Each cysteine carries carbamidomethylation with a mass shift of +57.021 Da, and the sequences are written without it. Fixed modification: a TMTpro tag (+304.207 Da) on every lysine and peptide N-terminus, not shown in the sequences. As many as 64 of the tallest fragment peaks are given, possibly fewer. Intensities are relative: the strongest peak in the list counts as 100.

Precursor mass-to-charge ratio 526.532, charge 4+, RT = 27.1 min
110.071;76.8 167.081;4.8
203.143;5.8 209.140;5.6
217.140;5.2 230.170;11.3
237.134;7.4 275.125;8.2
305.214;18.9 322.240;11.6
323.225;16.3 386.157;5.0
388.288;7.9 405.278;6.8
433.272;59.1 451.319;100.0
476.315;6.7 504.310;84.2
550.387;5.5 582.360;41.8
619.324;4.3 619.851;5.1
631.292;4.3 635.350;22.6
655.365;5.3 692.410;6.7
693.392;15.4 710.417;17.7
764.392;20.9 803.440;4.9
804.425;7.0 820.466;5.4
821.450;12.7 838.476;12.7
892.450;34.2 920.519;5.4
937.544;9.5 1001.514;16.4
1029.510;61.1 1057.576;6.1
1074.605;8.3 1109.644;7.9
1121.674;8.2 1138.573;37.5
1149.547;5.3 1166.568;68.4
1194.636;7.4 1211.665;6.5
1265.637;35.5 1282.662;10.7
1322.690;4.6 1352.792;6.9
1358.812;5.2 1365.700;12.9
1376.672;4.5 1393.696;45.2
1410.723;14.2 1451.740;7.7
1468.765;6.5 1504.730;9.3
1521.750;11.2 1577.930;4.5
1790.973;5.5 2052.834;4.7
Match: QAMEQHHVQQMK
How sure: 99%
Mods: only the fixed ones
Molecular formula: C77[13C]14H149N23[15N]4O25S2
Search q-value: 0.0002
From protein: Myosin phosphatase Rho interacting protein (Mprip, A0A0G2JUR5)
Protein positions: 1987-1998
Organism: Rattus norvegicus
Measured neutral mass: 2102.099 Da
Residues the ladder does not order: none
Peak identities:
ion	m/z
y1	451.319
y2	582.360
y3	710.417
y4	838.476
y5	937.544
y6	1074.605
y7	1211.665
y9	1468.765
b1	433.272
b2	504.310
b3	635.350
b4	764.392
b5	892.450
b6	1029.510
b7	1166.568
b8	1265.637
b9	1393.696
b10	1521.750
y3-18	692.410
y3-17	693.392
y4-18	820.466
y4-17	821.450
y5-17	920.519
y6-17	1057.576
y7-17	1194.636
y8-17	1322.690
y9-17	1451.740
b7-17	1149.547
b9-17	1376.672
b10-17	1504.730
a1	405.278
a2	476.315
a6	1001.514
a7	1138.573
a9	1365.700
int. HV-28	209.140
int. HV	237.134
int. HH	275.125
Imm-H	110.071
whole tag	305.214

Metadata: Species: Rattus norvegicus. Recorded for this sample: material: hippocampus; time: young adult (8 weeks old at start); tmt mix: ethanol gavage and water gavage rats; fraction: 24. Protease for the digest: trypsin. Tandem mass spectra were obtained on Q Exactive HF.